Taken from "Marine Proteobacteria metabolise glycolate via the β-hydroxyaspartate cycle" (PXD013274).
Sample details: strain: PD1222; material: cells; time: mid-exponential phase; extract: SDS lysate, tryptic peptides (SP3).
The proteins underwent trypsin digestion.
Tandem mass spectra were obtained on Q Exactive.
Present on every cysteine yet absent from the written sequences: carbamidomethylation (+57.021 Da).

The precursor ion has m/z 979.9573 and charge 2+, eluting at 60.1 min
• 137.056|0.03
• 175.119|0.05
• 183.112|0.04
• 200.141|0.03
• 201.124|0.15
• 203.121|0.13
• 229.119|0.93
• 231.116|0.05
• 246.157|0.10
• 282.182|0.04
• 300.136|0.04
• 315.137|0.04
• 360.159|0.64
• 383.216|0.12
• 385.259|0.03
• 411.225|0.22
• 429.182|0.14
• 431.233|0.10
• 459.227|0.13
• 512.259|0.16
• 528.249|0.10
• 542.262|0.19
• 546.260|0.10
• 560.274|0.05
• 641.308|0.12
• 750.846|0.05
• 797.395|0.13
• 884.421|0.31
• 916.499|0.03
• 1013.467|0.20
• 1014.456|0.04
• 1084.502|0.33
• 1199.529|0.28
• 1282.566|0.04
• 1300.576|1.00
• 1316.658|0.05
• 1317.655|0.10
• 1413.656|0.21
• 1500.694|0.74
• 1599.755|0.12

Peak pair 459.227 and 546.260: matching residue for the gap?
The gap comes to 87.033. The residue that fits is serine (S), residue mass 87.032.

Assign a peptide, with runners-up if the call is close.
* VEMVSITDAESGVEEHAR: very high, 99%

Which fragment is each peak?
1300.58 y12 | 229.12 b2 | 1500.69 y14 | 360.16 b3 | 1084.50 y10 | 884.42 y8 | 1199.53 y11 | 1413.66 y13 | 1013.47 y9 | 512.26 y4 | 201.12 a2 | 203.12 int MV-28 | 797.40 y7 | 459.23 b4 | 383.22 y3 | 1599.76 y15 | 546.26 b5 | 431.23 a4 | 246.16 y2 | 528.25 b5-18 | 231.12 int MV | 175.12 y1 | 750.85 y14^2+ | 1282.57 y12-18

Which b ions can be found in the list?
b2, b3, b4 and b5.

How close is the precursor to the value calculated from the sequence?
Computed m/z 979.9598, giving -2.6 ppm error.